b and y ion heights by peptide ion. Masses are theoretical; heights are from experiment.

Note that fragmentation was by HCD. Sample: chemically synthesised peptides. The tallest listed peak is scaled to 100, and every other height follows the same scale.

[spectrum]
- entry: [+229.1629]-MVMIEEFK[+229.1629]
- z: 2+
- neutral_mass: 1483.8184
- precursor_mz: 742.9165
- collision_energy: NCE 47
peak_mz;I(rel);label
361.211;100;b(1)
376.276;23;y(1)
460.279;55;b(2)
523.344;13;y(2)
591.320;33;b(3)
652.387;6;y(3)
704.404;8;b(4)
781.429;5;y(4)
833.446;7;b(5)
894.513;2;y(5)
962.489;2;b(6)
1025.554;1;y(6)

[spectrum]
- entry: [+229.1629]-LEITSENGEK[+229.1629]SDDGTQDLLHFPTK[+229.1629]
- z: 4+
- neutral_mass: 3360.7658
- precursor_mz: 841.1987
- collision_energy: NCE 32
peak_mz;I(rel);label
287.692;1;y(3)++
343.254;3;b(1)
361.226;2;y(4)++
376.276;8;y(1)
429.755;14;y(5)++
472.297;4;b(2)
477.323;4;y(2)
486.297;2;y(6)++
542.839;2;y(7)++
574.376;100;y(3)
585.381;4;b(3)
686.429;3;b(4)
721.445;36;y(4)
743.417;4;y(11)++
773.461;2;b(5)
780.438;8;b(10)++
800.930;2;y(12)++
820.764;1;y(18)+++
823.954;3;b(11)++
858.503;12;y(5)
881.117;24;b(20)+++
881.467;37;b(12)++
902.503;4;b(6)
930.140;14;b(21)+++
938.981;16;b(13)++
967.491;2;b(14)++
971.588;2;y(6)
1016.546;2;b(7)
1018.015;5;b(15)++
1073.568;1;b(8)
1082.045;3;b(16)++
1139.558;32;b(17)++
1196.100;22;b(18)++
1202.610;2;b(9)
1230.642;1;y(18)++
1252.642;30;b(19)++

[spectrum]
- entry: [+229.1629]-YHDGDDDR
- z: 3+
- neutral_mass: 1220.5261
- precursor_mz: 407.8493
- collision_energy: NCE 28
peak_mz;I(rel);label
175.119;32;y(1)
265.650;100;b(2)++
290.146;54;y(2)
323.163;32;b(3)++
351.674;2;b(4)++
405.173;18;y(3)
409.188;7;b(5)++
415.157;18;y(7)++
466.701;10;b(6)++
520.200;3;y(4)
524.214;5;b(7)++
530.292;7;b(2)
577.221;46;y(5)
692.248;68;y(6)